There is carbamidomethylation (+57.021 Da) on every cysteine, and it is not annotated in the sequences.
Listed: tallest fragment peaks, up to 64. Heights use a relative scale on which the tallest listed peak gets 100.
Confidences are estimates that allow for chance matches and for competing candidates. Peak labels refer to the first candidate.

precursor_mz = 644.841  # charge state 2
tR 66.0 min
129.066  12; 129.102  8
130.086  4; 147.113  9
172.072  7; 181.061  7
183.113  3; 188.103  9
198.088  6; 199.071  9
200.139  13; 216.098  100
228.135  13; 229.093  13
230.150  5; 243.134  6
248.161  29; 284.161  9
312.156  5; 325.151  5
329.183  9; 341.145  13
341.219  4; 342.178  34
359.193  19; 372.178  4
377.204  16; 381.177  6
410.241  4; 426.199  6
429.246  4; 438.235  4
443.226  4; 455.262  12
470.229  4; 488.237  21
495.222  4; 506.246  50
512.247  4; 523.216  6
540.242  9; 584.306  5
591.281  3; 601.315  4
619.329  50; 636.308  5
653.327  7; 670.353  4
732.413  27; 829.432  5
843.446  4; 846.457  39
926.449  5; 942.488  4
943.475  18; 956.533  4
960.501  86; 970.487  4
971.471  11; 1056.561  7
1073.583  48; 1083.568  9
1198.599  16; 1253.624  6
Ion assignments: 147.113 (y1 +K), 248.161 (y2 +T), 377.204 (y3 +E), 506.246 (y4 +E), 619.329 (y5 +I), 732.413 (y6 +L), 846.457 (y7 +N), 960.501 (y8 +N), 1073.583 (y9 +I), 216.098 (b2 +TN), 329.183 (b3 +I), 443.226 (b4 +N), 670.353 (b6 +NL), 129.102 (y1-H2O), 130.086 (y1-NH3), 230.150 (y2-H2O), 359.193 (y3-H2O), 488.237 (y4-H2O), 601.315 (y5-H2O), 829.432 (y7-NH3), 942.488 (y8-H2O), 943.475 (y8-NH3), 1056.561 (y9-NH3), 198.088 (b2-H2O), 199.071 (b2-NH3), 312.156 (b3-NH3), 426.199 (b4-NH3), 540.242 (b5-NH3), 653.327 (b6-NH3), 188.103 (a2), 200.139 (int(NI-CO)), 228.135 (int(NI)), 229.093 (int(NN)), 243.134 (int(IE)), 341.219 (int(NLI)), 342.178 (int(NIN)), 372.178 (int(IEE)), 455.262 (int(INNL))
Rank 1: TNINNLIEETK [0.99]
Modified residues: none
Elemental formula: C54H93N15O21
Explained intensity: 81%
Bond coverage: 9 of 10
Precursor neutral mass: 1287.667 Da

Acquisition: Sample details: organism: Cuerna striata; material: spermatostyles (pooled from several males); extract: SDS-PAGE gel slice, in-gel tryptic digest; fraction: gel slice 4. Digestion: trypsin. Analysis was carried out on Orbitrap Fusion Lumos.